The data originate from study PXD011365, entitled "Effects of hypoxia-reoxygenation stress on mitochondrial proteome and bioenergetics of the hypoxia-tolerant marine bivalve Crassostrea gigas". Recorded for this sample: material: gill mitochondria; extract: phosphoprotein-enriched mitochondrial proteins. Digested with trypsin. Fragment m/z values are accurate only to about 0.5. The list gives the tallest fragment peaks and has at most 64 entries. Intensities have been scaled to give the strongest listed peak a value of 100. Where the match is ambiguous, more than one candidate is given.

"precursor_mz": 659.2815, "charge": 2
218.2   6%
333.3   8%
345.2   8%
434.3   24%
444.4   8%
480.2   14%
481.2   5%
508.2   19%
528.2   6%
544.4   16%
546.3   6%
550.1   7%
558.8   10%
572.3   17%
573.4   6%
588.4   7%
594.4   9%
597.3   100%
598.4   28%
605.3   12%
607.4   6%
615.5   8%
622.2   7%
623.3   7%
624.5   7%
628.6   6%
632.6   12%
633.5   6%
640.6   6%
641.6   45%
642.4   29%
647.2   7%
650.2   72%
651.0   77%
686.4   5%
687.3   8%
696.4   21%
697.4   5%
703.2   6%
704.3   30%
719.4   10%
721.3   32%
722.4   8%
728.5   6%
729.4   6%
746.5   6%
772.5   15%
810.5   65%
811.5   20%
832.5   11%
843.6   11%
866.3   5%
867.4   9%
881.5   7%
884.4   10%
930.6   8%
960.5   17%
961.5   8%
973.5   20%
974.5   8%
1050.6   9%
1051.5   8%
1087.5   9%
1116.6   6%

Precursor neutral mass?
In daltons, 1316.548, from (m/z − 1.00728) × 2.

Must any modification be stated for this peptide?
No, there is none to report.

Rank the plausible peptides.
DDNYNVYTDAK (prob. 0.99)

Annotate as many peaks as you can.
218.2 (y2) | 333.3 (y3) | 434.3 (y4) | 597.3 (y5) | 696.4 (y6) | 810.5 (y7) | 973.5 (y8) | 1087.5 (y9) | 544.4 (y9 2+) | 345.2 (b3) | 508.2 (b4) | 622.2 (b5) | 721.3 (b6) | 884.4 (b7) | 605.3 (b5-NH3) | 704.3 (b6-NH3) | 866.3 (b7-H2O) | 867.4 (b7-NH3) | 480.2 (a4) | 650.2 (parent-H2O 2+) | 598.4 (y5 13C) | 697.4 (y6 13C) | 722.4 (b6 13C) | 811.5 (y7 13C) | 974.5 (y8 13C)

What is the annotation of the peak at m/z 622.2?
The ion at m/z 622.2 is b5, corresponding to the first 5 residues (DDNYN), charge 1+.

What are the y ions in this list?
y2, y3, y4, y5, y6, y7, y8 and y9.

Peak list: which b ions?
b3, b4, b5, b6 and b7.

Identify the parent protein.
Neutral alpha-glucosidase AB (CGI_10028648, K1RB91), residues 465 to 475; it is shared, with other genes numbering 1.